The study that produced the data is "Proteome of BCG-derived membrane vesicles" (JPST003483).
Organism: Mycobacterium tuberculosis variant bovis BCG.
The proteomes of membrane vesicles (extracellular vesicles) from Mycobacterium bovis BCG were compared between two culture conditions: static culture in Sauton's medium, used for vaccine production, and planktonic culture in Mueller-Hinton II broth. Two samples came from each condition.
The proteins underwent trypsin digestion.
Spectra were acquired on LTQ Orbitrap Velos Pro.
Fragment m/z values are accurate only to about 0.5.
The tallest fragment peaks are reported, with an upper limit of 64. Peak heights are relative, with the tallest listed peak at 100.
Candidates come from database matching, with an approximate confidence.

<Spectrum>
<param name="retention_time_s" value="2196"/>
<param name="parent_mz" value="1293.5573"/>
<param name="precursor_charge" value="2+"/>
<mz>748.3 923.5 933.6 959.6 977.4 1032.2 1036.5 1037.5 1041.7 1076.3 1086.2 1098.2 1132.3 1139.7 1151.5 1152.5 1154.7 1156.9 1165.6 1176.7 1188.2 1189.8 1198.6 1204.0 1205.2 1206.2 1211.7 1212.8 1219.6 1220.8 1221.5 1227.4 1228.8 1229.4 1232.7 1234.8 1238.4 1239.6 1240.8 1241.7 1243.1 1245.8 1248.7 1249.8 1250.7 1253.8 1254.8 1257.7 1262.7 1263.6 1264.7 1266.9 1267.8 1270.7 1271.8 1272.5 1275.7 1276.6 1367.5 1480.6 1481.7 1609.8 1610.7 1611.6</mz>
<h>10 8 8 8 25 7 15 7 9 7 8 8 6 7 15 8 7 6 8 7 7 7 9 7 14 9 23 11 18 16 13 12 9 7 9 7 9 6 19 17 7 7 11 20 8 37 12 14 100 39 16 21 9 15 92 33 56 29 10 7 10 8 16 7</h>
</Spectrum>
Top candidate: IVADEEEHIDYLETQLELMDK plus an iron(III) ion in place of three protons (+52.911 Da), site not determined
Confidence: 0.40
Measured neutral mass: 2585.100 Da
Fragment matches: 748.3: y6, 977.4: y8, 1219.6: y10, 1367.5: b11, 1609.8: b13, 1610.7: y13, 1611.6: y13 M+1